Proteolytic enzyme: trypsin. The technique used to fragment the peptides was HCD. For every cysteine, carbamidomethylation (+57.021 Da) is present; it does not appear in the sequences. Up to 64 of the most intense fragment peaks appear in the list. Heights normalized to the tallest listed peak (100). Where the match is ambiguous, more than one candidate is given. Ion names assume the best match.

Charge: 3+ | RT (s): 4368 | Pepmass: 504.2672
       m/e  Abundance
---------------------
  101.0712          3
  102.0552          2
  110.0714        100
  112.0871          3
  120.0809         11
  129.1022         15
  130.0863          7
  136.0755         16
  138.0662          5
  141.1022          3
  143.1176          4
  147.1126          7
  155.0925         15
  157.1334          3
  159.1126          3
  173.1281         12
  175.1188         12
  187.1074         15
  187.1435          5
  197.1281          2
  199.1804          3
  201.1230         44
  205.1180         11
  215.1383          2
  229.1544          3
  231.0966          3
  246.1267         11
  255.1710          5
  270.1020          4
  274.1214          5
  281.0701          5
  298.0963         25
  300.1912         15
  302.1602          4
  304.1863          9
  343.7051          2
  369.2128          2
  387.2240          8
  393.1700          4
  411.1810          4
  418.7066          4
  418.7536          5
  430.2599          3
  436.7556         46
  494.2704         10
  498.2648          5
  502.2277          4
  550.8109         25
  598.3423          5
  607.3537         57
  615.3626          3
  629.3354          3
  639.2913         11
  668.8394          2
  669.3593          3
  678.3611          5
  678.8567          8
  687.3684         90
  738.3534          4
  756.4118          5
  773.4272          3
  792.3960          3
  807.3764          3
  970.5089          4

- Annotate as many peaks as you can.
  175.1188: y1 +R, 615.3626: y5, 343.7051: y6²⁺ +A, 773.4272: y7 +S, 387.2240: y7²⁺, 436.7556: y8²⁺ +V, 494.2704: y9²⁺ +D, 550.8109: y10²⁺ +L, 607.3537: y11²⁺ +I, 687.3684: y12²⁺ +C, 298.0963: b2 +HC, 411.1810: b3 +I, 639.2913: b5 +LD, 738.3534: b6 +V, 668.8394: b12²⁺, 598.3423: y5-NH3, 756.4118: y7-NH3, 970.5089: y9-NH3, 678.3611: y12-H2O²⁺, 678.8567: y12-NH3²⁺, 393.1700: b3-H2O, 807.3764: b7-H2O, 270.1020: a2, 498.2648: parent-H2O³⁺, 159.1126: VS-CO internal, 187.1074: VS internal, 246.1267: CI-CO internal, 274.1214: CI internal, 110.0714: immonium H, 112.0871: immonium R-NH3

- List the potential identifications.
  - HCILDVSANAVRR, probability 0.99

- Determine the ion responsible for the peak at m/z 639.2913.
  The signal at m/z 639.2913 is annotated b5: the first 5 residues (HCILD), charge 1+.